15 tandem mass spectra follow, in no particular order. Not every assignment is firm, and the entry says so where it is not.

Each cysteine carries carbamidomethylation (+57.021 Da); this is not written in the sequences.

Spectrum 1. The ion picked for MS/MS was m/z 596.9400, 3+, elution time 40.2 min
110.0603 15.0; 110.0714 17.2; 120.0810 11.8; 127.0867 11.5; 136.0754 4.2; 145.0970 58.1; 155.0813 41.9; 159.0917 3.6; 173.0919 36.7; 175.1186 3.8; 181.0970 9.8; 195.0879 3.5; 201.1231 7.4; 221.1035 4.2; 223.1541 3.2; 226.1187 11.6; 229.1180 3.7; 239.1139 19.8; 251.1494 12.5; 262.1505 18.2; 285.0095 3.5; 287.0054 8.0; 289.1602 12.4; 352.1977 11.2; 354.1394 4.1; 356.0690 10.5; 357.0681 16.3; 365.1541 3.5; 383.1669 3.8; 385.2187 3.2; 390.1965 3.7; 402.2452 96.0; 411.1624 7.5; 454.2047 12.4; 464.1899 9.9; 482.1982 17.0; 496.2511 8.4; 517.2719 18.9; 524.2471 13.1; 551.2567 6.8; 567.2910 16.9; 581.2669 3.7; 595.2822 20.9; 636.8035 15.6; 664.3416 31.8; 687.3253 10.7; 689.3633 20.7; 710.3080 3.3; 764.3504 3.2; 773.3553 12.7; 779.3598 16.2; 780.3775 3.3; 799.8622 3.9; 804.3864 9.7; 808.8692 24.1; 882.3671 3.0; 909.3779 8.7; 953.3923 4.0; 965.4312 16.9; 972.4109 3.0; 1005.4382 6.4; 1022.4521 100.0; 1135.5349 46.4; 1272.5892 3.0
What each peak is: y3 402.2452 | y4 517.2719 | y5 664.3416 | y6 779.3598 | y8 965.4312 | y9 1022.4521 | y10 1135.5349 | y11 1272.5892 | y11^2 636.8035 | y12^2 687.3253 | y14^2 773.3553 | y15^2 808.8692 | b2 173.0919 | y3-NH3 385.2187 | y14-H2O^2 764.3504 | y15-H2O^2 799.8622 | b2-H2O 155.0813 | b3-H2O 226.1187 | a2 145.0970 | internal TH-H2O 221.1035 | internal HL-CO 223.1541 | internal TH 239.1139 | internal HL 251.1494 | internal THL 352.1977 | internal DTH 354.1394 | internal GDTH 411.1624 | imm H 110.0714 | imm F 120.0810
Match: ATAGDTHLGGEDFDNRL - 99%
Observed mass: 1787.798 Da

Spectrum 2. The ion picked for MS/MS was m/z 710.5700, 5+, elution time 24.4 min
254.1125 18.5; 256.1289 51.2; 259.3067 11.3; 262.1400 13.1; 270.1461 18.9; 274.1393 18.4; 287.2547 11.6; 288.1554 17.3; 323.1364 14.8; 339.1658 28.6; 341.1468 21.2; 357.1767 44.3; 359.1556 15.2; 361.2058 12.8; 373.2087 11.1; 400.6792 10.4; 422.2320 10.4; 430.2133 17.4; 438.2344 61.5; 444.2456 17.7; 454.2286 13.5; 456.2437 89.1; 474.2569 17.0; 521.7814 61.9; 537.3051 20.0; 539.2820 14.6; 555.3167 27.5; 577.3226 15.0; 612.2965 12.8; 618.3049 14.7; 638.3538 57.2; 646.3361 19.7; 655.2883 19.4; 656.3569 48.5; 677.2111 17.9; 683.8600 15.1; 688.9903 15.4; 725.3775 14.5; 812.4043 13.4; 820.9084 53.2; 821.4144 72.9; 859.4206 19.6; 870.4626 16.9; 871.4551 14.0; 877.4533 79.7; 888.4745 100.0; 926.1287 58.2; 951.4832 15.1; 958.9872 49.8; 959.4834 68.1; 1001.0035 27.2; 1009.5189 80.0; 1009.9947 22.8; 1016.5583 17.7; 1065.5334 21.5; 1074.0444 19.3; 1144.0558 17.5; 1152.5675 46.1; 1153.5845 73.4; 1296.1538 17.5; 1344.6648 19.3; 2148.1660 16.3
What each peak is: y2 262.1400 | y3 361.2058 | y8 888.4745 | y9 1016.5583 | y10^2 577.3226 | y12^3 456.2437 | y14^2 820.9084 | y15^2 877.4533 | y16^2 958.9872 | y17^2 1009.5189 | y20^2 1152.5675 | y23^2 1296.1538 | b3 288.1554 | b5 474.2569 | y8-H2O 870.4626 | y8-NH3 871.4551 | y14-NH3^2 812.4043 | y17-NH3^2 1001.0035 | y20-NH3^2 1144.0558 | b3-H2O 270.1461 | b4-H2O 357.1767 | b6-H2O 555.3167 | b7-H2O 656.3569 | internal SSV-H2O 256.1289 | internal SSV 274.1393 | internal PSSS 359.1556 | internal SSVV 373.2087 | internal TKVD 444.2456 | y14^2 M+1 821.4144 | y16^2 M+1 959.4834
Match: SLSSVVTVPSSSLGTQTYICNVNHKPSNTKVDK as its M+1 isotope - 90%
Observed mass: 3547.814 Da (M+1 peak)

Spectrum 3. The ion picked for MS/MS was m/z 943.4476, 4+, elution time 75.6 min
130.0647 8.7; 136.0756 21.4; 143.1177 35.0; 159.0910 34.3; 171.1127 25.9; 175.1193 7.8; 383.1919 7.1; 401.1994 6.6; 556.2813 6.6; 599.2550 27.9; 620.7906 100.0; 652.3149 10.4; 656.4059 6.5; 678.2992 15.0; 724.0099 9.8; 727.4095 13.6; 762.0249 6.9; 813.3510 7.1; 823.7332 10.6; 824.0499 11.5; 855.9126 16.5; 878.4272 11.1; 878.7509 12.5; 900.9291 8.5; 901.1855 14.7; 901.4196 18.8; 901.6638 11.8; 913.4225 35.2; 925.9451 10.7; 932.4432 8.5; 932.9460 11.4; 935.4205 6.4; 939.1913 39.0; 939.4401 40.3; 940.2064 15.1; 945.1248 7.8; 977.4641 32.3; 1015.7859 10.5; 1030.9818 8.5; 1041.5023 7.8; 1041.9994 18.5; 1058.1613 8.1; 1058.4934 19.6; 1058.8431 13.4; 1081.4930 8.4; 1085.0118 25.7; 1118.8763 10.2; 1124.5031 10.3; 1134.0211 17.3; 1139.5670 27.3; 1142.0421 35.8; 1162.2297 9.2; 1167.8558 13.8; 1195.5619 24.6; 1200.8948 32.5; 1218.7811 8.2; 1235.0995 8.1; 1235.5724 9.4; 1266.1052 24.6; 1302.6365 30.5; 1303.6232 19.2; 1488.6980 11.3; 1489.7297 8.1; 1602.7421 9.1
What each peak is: y1 175.1193 | y4 599.2550 | y6 813.3510 | y10^2 620.7906 | y11^2 678.2992 | y14^2 855.9126 | y15^2 913.4225 | y16^2 977.4641 | y17^2 1041.5023 | y18^2 1085.0118 | y19^2 1142.0421 | y20^2 1235.0995 | y20^3 823.7332 | y30^3 1200.8948 | b2 171.1127 | b4 401.1994 | b7 727.4095 | b11 1139.5670 | b12 1302.6365 | b13 1488.6980 | b14 1602.7421 | b18^2 1030.9818 | b22^2 1266.1052 | b24^3 939.4401 | b28^3 1058.1613 | b4-H2O 383.1919 | b16-NH3^2 900.9291 | a2 143.1177 | prec-NH3^4 939.1913 | imm Y 136.0756 | imm W 159.0910 | y17^2 M+1 1041.9994 | b28^3 M+1 1058.4934
Match: AVTELGRPDAEYWNSQKDILEDERAAVDTYCR - 99%
Observed mass: 3769.761 Da

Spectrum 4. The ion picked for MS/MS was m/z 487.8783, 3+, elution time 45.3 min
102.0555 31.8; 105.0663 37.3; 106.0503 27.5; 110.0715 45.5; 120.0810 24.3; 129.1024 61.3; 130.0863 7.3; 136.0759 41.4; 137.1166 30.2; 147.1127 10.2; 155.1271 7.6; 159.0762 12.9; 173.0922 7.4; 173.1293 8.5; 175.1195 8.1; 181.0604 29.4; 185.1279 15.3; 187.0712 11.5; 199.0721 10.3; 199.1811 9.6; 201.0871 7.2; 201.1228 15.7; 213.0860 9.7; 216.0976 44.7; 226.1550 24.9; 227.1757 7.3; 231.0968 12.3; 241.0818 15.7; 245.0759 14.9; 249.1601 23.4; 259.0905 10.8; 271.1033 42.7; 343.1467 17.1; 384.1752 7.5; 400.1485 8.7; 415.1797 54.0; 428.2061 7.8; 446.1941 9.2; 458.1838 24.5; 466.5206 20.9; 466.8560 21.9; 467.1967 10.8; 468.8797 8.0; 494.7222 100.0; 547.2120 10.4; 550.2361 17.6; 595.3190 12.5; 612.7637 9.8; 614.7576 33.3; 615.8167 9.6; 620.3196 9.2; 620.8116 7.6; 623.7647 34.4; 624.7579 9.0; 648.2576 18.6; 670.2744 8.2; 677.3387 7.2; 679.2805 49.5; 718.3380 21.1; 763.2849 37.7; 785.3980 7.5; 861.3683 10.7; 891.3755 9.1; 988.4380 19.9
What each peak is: y2 271.1033 | y3 400.1485 | y4 547.2120 | y5 648.2576 | y6 763.2849 | y7 891.3755 | y7^2 446.1941 | y8 988.4380 | y8^2 494.7222 | y10^2 623.7647 | b2 216.0976 | y9-H2O^2 550.2361 | y10-H2O^2 614.7576 | y11-NH3^2 679.2805 | b2-NH3 199.0721 | internal PKDTFE 718.3380 | imm E 102.0555 | imm H 110.0715 | imm F 120.0810
Match: SQEEPKDTFEHD - 99%
Observed mass: 1460.613 Da

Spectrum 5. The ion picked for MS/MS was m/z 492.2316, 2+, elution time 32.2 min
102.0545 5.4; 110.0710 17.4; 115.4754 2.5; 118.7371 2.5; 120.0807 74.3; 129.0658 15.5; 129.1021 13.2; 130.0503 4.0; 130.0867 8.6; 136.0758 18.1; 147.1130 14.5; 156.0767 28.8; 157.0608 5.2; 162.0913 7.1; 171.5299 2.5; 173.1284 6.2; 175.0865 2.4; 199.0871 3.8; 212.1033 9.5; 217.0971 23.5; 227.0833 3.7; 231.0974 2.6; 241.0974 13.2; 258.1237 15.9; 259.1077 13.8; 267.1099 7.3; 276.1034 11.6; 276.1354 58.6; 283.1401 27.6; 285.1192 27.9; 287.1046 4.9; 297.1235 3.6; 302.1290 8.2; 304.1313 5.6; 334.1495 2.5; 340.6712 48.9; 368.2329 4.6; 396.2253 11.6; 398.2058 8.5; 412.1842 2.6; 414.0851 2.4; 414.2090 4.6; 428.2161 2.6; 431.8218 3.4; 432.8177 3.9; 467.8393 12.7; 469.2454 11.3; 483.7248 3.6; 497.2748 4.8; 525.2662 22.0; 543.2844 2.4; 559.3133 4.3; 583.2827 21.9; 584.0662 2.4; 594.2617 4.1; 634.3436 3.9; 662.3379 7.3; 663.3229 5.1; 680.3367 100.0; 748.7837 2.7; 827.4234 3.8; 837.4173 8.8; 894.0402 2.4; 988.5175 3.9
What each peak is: y1 156.0767 | y2 285.1192 | y3 398.2058 | y4 469.2454 | y5 583.2827 | y6 680.3367 | y6^2 340.6712 | y7^2 414.2090 | b1 157.0608 | b2 304.1313 | y2-H2O 267.1099 | y5-H2O^2 283.1401 | b2-NH3 287.1046 | a1 129.0658 | a2 276.1354 | prec-NH3^2 483.7248 | internal PN 212.1033 | internal PNAI 396.2253 | internal NAIE 428.2161 | internal PNAIE 525.2662 | imm E 102.0545 | imm H 110.0710 | imm F 120.0807
Match: (+42.01)-NFPNAIEH - 99%
Observed mass: 982.449 Da

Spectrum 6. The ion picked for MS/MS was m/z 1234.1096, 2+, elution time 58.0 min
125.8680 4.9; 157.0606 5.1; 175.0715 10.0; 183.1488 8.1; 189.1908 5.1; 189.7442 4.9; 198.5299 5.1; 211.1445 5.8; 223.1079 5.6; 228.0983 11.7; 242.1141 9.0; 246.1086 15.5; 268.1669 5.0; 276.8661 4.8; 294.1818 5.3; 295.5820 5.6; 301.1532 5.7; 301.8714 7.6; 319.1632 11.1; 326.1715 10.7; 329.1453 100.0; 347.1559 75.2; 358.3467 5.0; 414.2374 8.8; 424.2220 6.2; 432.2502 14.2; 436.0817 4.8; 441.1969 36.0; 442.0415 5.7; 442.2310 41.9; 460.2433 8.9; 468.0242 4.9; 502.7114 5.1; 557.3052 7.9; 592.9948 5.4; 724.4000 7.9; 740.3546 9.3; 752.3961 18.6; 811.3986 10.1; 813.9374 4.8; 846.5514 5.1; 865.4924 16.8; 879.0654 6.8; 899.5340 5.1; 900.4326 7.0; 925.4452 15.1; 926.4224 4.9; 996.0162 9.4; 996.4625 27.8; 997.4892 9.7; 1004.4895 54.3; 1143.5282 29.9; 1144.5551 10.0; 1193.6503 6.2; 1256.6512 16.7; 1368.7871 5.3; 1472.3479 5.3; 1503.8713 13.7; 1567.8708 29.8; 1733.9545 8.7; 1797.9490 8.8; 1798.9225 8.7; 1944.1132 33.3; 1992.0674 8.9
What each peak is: y2 294.1818 | y9 996.4625 | y10 1143.5282 | y18^2 1004.4895 | b2 175.0715 | b3 246.1086 | b4 347.1559 | b5 460.2433 | b9 900.4326 | b10 997.4892 | b2-H2O 157.0606 | b3-H2O 228.0983 | b4-H2O 329.1453 | b5-H2O 442.2310 | a4 319.1632 | internal IP-CO 183.1488 | internal IP 211.1445 | internal PLD 326.1715 | internal PLDD 441.1969
Match: SSATIPLDDPTLLFANAGM(+15.99)NQFK - 90%
Observed mass: 2466.205 Da

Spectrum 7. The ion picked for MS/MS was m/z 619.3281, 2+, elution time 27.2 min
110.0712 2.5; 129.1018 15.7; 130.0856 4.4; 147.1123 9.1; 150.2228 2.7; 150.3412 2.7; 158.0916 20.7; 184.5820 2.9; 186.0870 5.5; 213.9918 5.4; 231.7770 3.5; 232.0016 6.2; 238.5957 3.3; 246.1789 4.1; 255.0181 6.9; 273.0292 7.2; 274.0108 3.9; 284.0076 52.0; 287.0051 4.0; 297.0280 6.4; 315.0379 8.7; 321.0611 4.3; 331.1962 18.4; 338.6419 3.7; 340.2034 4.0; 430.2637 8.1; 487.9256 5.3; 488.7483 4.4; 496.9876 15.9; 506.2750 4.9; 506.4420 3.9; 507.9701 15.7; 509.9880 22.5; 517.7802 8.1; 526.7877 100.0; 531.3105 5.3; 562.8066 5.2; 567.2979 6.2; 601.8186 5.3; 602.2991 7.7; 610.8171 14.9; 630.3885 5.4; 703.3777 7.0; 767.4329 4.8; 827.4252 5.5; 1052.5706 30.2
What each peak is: y1 147.1123 | y2 246.1789 | y4 430.2637 | y5 531.3105 | y6 630.3885 | y7 767.4329 | y10 1052.5706 | y10^2 526.7877 | b2 186.0870 | y1-H2O 129.1018 | y1-NH3 130.0856 | y10-H2O^2 517.7802 | a2 158.0916 | prec-NH3^2 610.8171 | imm H 110.0712
Match: NAPTSHVTPSVK - 99%
Observed mass: 1236.642 Da

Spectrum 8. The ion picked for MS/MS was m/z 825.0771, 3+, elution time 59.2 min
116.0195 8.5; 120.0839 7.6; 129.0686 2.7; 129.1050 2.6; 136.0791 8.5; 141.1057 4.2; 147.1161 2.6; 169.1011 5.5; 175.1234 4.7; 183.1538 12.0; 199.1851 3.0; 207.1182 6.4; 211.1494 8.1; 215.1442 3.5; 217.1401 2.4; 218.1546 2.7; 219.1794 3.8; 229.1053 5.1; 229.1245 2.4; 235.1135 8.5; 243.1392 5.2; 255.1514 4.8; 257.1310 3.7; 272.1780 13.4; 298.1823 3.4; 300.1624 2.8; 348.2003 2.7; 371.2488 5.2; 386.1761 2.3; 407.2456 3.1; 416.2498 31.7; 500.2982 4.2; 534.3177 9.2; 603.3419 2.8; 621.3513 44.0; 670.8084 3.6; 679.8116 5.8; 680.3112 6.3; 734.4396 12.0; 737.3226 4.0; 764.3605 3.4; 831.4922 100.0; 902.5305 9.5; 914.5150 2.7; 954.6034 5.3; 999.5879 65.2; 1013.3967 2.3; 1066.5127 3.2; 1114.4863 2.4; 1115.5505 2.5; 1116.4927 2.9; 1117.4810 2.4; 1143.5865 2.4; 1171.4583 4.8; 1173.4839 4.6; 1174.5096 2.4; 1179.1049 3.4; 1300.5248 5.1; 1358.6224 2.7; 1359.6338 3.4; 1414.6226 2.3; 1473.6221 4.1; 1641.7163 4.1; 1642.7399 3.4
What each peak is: b14 1642.7399 | y14-NH3^2 764.3605
Match: ILCHYLEEGAQCPAPLSYVPR - 60%; alternatively other - 40%
Observed mass: 2472.209 Da

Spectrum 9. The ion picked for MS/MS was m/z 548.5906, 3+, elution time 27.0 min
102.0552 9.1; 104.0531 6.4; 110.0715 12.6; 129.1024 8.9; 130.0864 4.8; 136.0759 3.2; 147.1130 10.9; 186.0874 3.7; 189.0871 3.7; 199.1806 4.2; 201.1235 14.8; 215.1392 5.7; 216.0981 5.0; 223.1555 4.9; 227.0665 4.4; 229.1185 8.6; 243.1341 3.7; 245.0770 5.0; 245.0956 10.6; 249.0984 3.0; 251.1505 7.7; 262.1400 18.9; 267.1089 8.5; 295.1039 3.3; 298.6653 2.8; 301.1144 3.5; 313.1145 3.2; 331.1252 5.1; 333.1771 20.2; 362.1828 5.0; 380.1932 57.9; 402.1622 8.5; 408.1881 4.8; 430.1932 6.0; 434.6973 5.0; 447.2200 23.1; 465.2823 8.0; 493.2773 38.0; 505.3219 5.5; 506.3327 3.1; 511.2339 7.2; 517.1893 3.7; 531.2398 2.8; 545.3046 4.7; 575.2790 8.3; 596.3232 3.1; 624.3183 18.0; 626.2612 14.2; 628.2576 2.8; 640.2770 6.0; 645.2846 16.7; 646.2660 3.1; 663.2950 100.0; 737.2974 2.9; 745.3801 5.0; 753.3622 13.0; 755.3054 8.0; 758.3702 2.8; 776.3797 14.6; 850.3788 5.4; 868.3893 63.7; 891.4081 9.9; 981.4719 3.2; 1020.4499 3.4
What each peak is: y1 147.1130 | y2 262.1400 | y3 333.1771 | y4 447.2200 | y6 663.2950 | y7 776.3797 | y8 891.4081 | y9 1020.4499 | b2 243.1341 | b3 380.1932 | b4 493.2773 | b5 624.3183 | b6 753.3622 | b7 868.3893 | b7^2 434.6973 | b8 981.4719 | y1-H2O 129.1024 | y1-NH3 130.0864 | y4-NH3 430.1932 | y5-NH3 531.2398 | y6-H2O 645.2846 | y6-NH3 646.2660 | y7-H2O 758.3702 | b3-H2O 362.1828 | b7-H2O 850.3788 | a2 215.1392 | a4 465.2823 | a5 596.3232 | internal NA 186.0874 | internal DL-CO 201.1235 | internal TN 216.0981 | internal HI-CO 223.1555 | internal ED-H2O 227.0665 | internal DL 229.1185 | internal ED 245.0770 | internal EH-H2O 249.0984 | internal HI 251.1505 | internal EH 267.1089 | internal NAD 301.1144 | internal DTN-H2O 313.1145 | internal DTN 331.1252 | internal DTNA 402.1622 | internal EHIM 511.2339 | imm E 102.0552 | imm M 104.0531 | imm H 110.0715
Match: IEHIMEDLDTNADK - 99%
Observed mass: 1642.750 Da

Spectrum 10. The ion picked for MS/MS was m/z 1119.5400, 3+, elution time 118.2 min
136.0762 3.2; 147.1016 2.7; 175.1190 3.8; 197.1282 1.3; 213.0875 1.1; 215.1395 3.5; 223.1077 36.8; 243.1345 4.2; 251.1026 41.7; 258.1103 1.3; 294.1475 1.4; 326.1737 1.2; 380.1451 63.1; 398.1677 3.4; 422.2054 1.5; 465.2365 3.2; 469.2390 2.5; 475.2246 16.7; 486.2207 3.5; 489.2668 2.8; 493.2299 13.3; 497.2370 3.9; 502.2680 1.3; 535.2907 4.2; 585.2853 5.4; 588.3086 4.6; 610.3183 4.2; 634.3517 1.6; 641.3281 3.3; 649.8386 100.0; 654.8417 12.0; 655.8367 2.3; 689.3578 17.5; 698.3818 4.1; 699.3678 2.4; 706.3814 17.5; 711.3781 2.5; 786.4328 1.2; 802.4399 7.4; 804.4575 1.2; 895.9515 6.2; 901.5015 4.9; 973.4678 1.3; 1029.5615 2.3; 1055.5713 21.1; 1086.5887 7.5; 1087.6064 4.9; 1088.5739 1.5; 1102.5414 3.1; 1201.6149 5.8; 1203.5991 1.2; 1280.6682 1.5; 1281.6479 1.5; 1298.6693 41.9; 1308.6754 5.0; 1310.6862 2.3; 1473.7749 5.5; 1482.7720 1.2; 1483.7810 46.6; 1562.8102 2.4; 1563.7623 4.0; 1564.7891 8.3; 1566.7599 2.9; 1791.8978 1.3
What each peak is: y1 175.1190 | y4 475.2246 | y5 588.3086 | y6 689.3578 | y7 802.4399 | y8 901.5015 | y9 1029.5615 | y10 1086.5887 | y11 1201.6149 | y12 1298.6693 | y12^2 649.8386 | y13^2 706.3814 | y16^2 895.9515 | b2 258.1103 | y10-NH3^2 535.2907 | y12-H2O 1280.6682 | y12-NH3 1281.6479 | y12-NH3^2 641.3281 | internal IT-H2O 197.1282 | internal PD 213.0875 | internal IT 215.1395 | internal SY-CO 223.1077 | internal LE 243.1345 | internal SY 251.1026 | internal SYE 380.1451 | internal PDGQ 398.1677 | internal SYEL 493.2299 | internal PDGQV 497.2370 | internal PDGQVI 610.3183 | imm Y 136.0762
Match: EQEM(+15.99)ATAASSSSLEKSYELPDGQVITIGNER - 90%
Observed mass: 3355.598 Da

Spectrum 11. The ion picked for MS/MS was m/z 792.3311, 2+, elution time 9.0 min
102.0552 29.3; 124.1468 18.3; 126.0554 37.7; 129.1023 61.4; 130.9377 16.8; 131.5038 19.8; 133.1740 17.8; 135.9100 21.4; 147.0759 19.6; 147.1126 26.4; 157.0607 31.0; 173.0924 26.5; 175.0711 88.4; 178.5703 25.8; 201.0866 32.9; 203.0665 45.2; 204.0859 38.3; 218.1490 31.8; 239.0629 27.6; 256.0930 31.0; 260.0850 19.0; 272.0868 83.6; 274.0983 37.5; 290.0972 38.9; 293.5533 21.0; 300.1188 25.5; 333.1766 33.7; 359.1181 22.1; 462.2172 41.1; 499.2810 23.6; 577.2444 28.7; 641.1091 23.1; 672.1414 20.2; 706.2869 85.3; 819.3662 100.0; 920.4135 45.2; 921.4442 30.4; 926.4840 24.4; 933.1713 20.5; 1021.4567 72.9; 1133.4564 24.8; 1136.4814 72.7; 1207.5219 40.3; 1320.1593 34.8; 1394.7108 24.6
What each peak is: y1 147.1126 | y2 218.1490 | y3 333.1766 | y4 462.2172 | y5 577.2444 | y6 706.2869 | y7 819.3662 | y8 920.4135 | y9 1021.4567 | y10 1136.4814 | y11 1207.5219 | b2 175.0711 | b3 290.0972 | y1-H2O 129.1023 | b2-H2O 157.0607 | b3-H2O 272.0868 | b4-H2O 359.1181 | a2 147.0759 | internal SD 203.0665 | imm E 102.0552
Match: SSDSAN(+0.98)TTIEDEDAK - 99%
Observed mass: 1582.648 Da

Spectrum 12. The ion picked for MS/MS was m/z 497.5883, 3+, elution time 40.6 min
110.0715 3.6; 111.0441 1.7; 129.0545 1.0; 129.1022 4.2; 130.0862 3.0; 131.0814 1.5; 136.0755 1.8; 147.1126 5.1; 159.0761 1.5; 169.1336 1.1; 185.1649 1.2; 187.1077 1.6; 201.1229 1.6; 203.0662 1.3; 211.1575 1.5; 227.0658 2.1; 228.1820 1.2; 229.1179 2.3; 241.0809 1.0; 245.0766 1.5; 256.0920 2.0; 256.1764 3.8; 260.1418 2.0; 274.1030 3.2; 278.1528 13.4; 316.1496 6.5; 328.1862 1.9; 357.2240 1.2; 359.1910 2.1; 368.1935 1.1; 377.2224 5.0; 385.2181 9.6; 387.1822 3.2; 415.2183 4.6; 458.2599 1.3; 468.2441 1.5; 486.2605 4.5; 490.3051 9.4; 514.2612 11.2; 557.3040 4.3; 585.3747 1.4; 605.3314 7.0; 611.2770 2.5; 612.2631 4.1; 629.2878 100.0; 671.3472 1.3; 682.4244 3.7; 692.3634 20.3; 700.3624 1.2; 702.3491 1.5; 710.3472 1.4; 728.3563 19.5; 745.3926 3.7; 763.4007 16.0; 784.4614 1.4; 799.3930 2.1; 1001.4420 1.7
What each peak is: y1 147.1126 | y2 278.1528 | y3 377.2224 | y4 490.3051 | y5 605.3314 | y6 692.3634 | y7 763.4007 | b2 256.1764 | b3 385.2181 | b4 514.2612 | b5 629.2878 | b6 728.3563 | b7 799.3930 | y1-H2O 129.1022 | y1-NH3 130.0862 | y2-H2O 260.1418 | y7-H2O 745.3926 | b3-NH3 368.1935 | b5-H2O 611.2770 | b5-NH3 612.2631 | b6-H2O 710.3472 | a2 228.1820 | a3 357.2240 | a6 700.3624 | internal AS-CO 131.0814 | internal AS 159.0761 | internal VE-CO 201.1229 | internal SD 203.0662 | internal ED-H2O 227.0658 | internal VE 229.1179 | internal ED 245.0766 | internal ASD-H2O 256.0920 | internal ASD 274.1030 | internal SDL 316.1496 | internal DLV 328.1862 | internal SDLV 415.2183
Match: RVEEDVASDLVMK - 99%
Observed mass: 1489.743 Da

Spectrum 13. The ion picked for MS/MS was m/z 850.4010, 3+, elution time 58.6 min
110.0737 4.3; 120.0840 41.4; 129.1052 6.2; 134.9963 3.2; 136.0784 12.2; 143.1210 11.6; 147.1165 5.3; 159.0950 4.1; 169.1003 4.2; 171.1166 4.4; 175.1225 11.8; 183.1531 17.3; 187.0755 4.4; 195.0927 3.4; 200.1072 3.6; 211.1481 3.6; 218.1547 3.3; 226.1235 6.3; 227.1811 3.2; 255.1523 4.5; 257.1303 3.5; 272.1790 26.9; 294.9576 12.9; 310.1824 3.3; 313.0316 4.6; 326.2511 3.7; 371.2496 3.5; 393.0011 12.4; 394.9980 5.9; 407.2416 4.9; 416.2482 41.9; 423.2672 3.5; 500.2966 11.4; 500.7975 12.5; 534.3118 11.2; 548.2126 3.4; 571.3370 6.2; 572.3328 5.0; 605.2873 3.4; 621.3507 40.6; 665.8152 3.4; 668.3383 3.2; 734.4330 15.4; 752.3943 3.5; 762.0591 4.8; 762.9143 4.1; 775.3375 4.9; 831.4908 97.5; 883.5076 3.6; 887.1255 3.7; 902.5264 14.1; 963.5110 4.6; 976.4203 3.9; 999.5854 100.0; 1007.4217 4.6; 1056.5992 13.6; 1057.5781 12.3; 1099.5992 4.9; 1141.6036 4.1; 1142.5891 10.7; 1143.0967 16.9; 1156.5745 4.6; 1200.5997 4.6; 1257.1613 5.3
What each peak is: y4 534.3118 | y6 734.4330 | y8 902.5264 | y7-H2O^2 407.2416 | y10-H2O 1141.6036 | y10-NH3 1142.5891 | imm H 110.0737 | imm Y 136.0784
Match: (+42.01)-IFCHYLEEGAQCPAPLSYVPR - 60%; alternatively other - 40%
Observed mass: 2548.181 Da

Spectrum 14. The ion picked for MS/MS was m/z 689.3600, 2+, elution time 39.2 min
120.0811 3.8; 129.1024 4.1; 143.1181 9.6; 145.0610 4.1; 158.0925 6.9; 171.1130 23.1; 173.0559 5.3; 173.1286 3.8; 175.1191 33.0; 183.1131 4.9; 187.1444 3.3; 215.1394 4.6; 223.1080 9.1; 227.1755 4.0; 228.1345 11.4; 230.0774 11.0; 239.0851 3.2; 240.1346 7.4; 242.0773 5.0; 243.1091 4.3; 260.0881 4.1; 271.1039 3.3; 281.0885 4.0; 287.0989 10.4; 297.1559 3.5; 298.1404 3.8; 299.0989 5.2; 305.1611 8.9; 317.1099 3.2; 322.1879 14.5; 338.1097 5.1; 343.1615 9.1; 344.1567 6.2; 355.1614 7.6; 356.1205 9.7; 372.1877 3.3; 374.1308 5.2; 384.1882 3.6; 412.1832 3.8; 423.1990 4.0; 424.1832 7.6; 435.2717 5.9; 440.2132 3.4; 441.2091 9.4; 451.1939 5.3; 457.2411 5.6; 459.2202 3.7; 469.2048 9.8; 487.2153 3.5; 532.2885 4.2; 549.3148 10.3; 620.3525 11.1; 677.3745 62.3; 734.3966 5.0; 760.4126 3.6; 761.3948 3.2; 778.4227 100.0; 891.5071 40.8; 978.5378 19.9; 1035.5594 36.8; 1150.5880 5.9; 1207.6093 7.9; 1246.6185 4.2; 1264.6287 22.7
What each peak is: y1 175.1191 | y2 322.1879 | y3 435.2717 | y4 549.3148 | y5 620.3525 | y6 677.3745 | y7 778.4227 | y8 891.5071 | y9 978.5378 | y10 1035.5594 | y11 1150.5880 | y12 1207.6093 | y13 1264.6287 | b2 171.1130 | b3 228.1345 | b4 343.1615 | b6 487.2153 | y1-NH3 158.0925 | y2-NH3 305.1611 | y4-NH3 532.2885 | y7-H2O 760.4126 | y7-NH3 761.3948 | y13-H2O 1246.6185 | b6-H2O 469.2048 | a2 143.1181 | a6 459.2202 | internal GS 145.0610 | internal GD 173.0559 | internal LT-CO 187.1444 | internal LT 215.1394 | internal GGD 230.0774 | internal DGS-H2O 242.0773 | internal GAN 243.1091 | internal DGS 260.0881 | internal GGDG 287.0989 | internal GDGS 317.1099 | internal TGAN 344.1567 | imm F 120.0811
Match: IGGDGSLTGANIFR - 50%; alternatively IGGDGSLTGANLFR - 50%
Mass alone cannot separate the I and L versions.
Observed mass: 1376.705 Da

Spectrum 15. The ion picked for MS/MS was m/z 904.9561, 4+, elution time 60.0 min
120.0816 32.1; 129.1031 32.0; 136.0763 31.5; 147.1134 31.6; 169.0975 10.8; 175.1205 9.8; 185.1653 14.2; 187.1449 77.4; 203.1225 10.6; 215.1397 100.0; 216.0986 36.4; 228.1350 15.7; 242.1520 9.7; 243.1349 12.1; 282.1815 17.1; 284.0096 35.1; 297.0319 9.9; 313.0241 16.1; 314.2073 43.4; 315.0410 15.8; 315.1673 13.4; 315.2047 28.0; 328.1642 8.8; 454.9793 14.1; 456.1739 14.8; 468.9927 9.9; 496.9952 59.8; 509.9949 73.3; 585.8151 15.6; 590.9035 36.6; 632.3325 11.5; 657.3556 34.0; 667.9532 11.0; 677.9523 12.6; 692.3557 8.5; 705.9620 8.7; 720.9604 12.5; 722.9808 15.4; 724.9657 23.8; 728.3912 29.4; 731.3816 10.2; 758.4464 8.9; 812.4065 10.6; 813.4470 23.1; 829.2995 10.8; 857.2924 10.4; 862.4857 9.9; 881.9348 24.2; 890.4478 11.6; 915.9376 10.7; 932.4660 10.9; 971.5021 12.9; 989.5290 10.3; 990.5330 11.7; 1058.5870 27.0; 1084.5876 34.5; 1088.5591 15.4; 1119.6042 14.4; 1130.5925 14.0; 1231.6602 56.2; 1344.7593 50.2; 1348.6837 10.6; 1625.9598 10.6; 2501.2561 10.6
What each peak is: y1 147.1134 | y3 315.2047 | y9 971.5021 | y10 1084.5876 | y11 1231.6602 | y12 1344.7593 | y15^2 813.4470 | y1-H2O 129.1031 | imm F 120.0816
Match: GESESNLRKAFEEAEKN(+0.98)APAIIFIDELDAIAPK - 25%; alternatively GESESN(+0.98)LRKAFEEAEKNAPAIIFIDELDAIAPK - 20%; alternatively GESESNLRKAFEEAEKNAPAIIFIDELDAIAPK as its M+1 isotope - 15%; alternatively other - 40%
Observed mass: 3615.795 Da

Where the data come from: Sample source (organism): Homo sapiens. Fragment ions were generated by HCD.